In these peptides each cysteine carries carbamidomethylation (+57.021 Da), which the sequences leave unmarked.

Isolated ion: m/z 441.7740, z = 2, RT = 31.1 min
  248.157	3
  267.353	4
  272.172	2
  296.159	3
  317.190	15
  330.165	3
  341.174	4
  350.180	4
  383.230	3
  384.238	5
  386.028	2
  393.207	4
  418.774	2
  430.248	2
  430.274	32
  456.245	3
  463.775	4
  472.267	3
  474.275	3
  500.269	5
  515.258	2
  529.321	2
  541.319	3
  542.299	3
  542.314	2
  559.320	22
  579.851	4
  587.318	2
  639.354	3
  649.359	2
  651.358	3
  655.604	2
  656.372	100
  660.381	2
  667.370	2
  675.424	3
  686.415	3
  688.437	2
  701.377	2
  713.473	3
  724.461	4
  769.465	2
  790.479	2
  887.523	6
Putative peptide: LLPEIAAR
Conf.: very high, 99%
Precursor error: -0.0 ppm | Intensity explained: 63% | Backbone bonds with an ion: 5 of 7 | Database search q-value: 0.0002 | Protein match: 2-hydroxychromene-2-carboxylate isomerase (CCNA_00680, A0A0H3C7J7) | Organism: Caulobacter vibrioides | Observed mass: 881.533 Da | Order not fixed by the main ion series: A6-R8
Assigned peaks:
  248.157	3 = ?
  267.353	4 = ?
  272.172	2 = ?
  296.159	3 = ?
  317.190	15 = y3
  330.165	3 = ?
  341.174	4 = ?
  350.180	4 = ?
  383.230	3 = ?
  384.238	5 = ?
  386.028	2 = ?
  393.207	4 = ?
  418.774	2 = ?
  430.248	2 = ?
  430.274	32 = y4
  456.245	3 = ?
  463.775	4 = ?
  472.267	3 = ?
  474.275	3 = ?
  500.269	5 = ?
  515.258	2 = ?
  529.321	2 = ?
  541.319	3 = y5-H2O
  542.299	3 = y5-NH3
  542.314	2 = ?
  559.320	22 = y5
  579.851	4 = ?
  587.318	2 = ?
  639.354	3 = y6-NH3
  649.359	2 = ?
  651.358	3 = ?
  655.604	2 = ?
  656.372	100 = y6
  660.381	2 = ?
  667.370	2 = ?
  675.424	3 = ?
  686.415	3 = ?
  688.437	2 = ?
  701.377	2 = ?
  713.473	3 = ?
  724.461	4 = ?
  769.465	2 = y7
  790.479	2 = ?
  887.523	6 = ?

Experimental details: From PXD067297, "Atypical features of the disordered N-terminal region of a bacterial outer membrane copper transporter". Sample source (organism): Caulobacter vibrioides NA1000. The digest was prepared with trypsin. Instrument used: timsTOF Pro.